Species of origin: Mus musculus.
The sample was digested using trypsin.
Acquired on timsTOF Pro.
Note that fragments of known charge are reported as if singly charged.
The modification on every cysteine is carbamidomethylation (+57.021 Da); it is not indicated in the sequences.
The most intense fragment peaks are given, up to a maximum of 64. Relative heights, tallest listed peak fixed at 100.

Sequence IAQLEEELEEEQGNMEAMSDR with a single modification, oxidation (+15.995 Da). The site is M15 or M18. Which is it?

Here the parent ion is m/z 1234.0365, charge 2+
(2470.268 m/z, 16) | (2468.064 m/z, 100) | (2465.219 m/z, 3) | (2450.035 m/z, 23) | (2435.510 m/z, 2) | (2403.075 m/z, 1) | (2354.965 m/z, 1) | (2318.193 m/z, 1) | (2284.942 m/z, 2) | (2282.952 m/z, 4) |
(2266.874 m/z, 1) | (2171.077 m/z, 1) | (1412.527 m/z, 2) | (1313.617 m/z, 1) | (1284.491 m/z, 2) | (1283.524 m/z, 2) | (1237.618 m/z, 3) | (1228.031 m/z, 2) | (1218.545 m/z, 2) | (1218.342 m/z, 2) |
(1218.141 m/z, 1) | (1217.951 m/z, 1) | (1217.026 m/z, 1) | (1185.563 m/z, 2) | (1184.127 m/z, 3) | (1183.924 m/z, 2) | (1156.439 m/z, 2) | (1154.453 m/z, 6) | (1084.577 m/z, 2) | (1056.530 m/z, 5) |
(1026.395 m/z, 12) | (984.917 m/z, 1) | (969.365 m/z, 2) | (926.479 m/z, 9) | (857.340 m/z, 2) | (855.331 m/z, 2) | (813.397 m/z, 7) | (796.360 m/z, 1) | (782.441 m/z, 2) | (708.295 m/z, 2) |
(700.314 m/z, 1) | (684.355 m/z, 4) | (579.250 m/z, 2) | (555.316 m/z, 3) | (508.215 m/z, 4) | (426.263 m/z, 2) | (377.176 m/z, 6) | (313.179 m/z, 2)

Placement on M15 fits y(4) at 508.215, y(5) at 579.250 and y(6) at 708.295; placement on M18 does not. The site is M15, and the peptide is written IAQLEEELEEEQGNM[Oxidation]EAMSDR.

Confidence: very strong
Matched peaks: {"y(3)": 377.18, "b(4)": 426.26, "y(4)": 508.22, "b(5)": 555.32, "y(5)": 579.25, "b(6)": 684.36, "y(6)": 708.30, "b(7)-NH3": 796.36, "b(7)": 813.40, "y(7)": 855.33, "b(8)": 926.48, "y(8)": 969.37, "y(9)": 1026.40, "y(10)": 1154.45, "b(11)": 1313.62, "y(12)": 1412.53, "y(19)": 2282.95}